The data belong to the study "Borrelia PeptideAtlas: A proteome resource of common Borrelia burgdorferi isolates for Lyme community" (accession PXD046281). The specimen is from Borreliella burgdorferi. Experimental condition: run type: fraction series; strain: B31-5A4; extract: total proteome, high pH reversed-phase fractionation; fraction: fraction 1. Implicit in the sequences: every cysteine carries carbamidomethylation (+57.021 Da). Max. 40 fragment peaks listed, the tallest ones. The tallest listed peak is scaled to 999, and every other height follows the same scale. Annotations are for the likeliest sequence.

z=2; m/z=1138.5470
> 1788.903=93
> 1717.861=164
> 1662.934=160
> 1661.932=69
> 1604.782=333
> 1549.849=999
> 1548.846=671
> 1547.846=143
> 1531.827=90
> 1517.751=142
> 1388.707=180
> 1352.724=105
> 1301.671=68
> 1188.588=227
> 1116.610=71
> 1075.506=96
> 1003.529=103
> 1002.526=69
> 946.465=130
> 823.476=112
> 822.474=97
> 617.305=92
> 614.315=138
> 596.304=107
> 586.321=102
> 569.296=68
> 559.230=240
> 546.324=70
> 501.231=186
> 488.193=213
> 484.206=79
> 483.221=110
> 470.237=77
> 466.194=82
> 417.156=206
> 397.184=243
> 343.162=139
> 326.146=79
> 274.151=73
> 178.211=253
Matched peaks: 470.237 = y4, 617.305 = y5 +F, 946.465 = y8 +SEL, 1075.506 = y9 +E, 1188.588 = y10 +L, 1301.671 = y11 +I, 1388.707 = y12 +S, 1517.751 = y13 +E, 1604.782 = y14 +S, 1717.861 = y15 +L, 1788.903 = y16 +A
Proposed sequence: (+42.01)-VN(+0.98)CAALSESILESELFGHEK
Assignment confidence: almost certain, 99%
Modified residues: acetylation on the N-terminus and deamidation on N2
Error: +5.1 ppm
Bonds covered: 11 of 19
Measured neutral mass: 2275.079 Da
Residues the ladder does not order: V1-A4, S13-L15, G17-K20